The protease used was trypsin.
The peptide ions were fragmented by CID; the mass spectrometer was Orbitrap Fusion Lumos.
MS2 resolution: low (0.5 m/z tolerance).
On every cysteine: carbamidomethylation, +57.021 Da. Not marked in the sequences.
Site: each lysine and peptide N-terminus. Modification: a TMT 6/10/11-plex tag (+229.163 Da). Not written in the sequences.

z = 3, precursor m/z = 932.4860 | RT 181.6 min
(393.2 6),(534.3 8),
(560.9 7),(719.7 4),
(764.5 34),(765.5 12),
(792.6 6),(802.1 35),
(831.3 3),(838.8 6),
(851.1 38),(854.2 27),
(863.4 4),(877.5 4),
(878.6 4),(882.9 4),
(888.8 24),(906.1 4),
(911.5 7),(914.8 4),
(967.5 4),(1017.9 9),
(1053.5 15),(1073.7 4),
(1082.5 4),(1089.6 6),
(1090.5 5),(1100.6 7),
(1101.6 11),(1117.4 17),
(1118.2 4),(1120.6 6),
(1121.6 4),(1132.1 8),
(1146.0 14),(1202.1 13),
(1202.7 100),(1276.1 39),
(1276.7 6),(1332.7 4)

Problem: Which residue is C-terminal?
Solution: Asparagine (N)

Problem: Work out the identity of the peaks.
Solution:
| m/z | ion |
|---|---|
| 393.2 | y(3) |
| 838.8 | y(15)^2 |
| 854.2 | b(14)^2 |
| 863.4 | y(8) |
| 1017.9 | b(17)^2 |
| 1053.5 | b(18)^2 |
| 1089.6 | y(10) |
| 1090.5 | y(10) isotope |
| 1117.4 | b(19)^2 |
| 1120.6 | b(9) |
| 1121.6 | b(9) isotope |
| 1146.0 | b(20)^2 |
| 1202.1 | b(21)^2 |
| 1276.1 | b(22)^2 |

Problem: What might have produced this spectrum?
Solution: TFIGPGGNM[Oxidation]PGYLRPETAQGIFLN
Reliability: almost certain, 99%

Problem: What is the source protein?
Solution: Glycine--tRNA ligase (GARS1, P41250), residues 284 to 307.

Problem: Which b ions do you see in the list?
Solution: b9, b14, b17, b18, b19, b20, b21 and b22.

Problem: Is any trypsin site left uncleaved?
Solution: No, none.